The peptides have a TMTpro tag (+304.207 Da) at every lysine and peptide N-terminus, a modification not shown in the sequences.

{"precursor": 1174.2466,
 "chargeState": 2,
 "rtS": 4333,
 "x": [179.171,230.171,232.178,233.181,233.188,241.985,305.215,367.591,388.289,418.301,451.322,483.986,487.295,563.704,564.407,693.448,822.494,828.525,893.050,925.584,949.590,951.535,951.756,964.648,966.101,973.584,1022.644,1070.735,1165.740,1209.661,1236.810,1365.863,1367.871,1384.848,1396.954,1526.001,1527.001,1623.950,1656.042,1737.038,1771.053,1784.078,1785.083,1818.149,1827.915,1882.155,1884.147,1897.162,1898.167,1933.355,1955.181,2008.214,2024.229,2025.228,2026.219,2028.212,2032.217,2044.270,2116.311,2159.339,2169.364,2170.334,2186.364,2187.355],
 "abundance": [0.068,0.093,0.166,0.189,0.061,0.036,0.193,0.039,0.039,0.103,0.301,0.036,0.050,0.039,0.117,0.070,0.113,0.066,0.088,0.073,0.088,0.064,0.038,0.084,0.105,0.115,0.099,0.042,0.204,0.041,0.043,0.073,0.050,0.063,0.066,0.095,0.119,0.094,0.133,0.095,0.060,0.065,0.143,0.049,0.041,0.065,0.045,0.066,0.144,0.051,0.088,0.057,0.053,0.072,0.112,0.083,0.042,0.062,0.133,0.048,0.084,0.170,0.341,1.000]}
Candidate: LNKKEEELK
Match confidence: 0.99
Next best: none close
Modifications: only the fixed ones
Molecular formula: C81[13C]28H187N17[15N]8O29
Backbone bonds with an ion: 7 of 8
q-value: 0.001
Protein match: Gap junction alpha-1 protein (Gja1, P23242)
Residues: 106-114
Residues whose order the peaks leave open: N2-K3
Marked peaks:
305.215 → cleaved tag
418.301 → b1
451.322 → y1
564.407 → y2
693.448 → y3
822.494 → y4
951.535 → y5
964.648 → b3
1165.740 → prec-NH3++
1396.954 → b4
1526.001 → b5
1527.001 → b5 iso1
1784.078 → b7
1897.162 → b8
1898.167 → b8 iso1

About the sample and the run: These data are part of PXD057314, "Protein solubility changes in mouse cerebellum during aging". The sample was sourced from Mus musculus. Sample conditions: run type: fraction series; material: cerebellum; fraction: 20. Proteolytic enzyme: trypsin. Fragmentation by HCD; spectra measured on Orbitrap Exploris 480.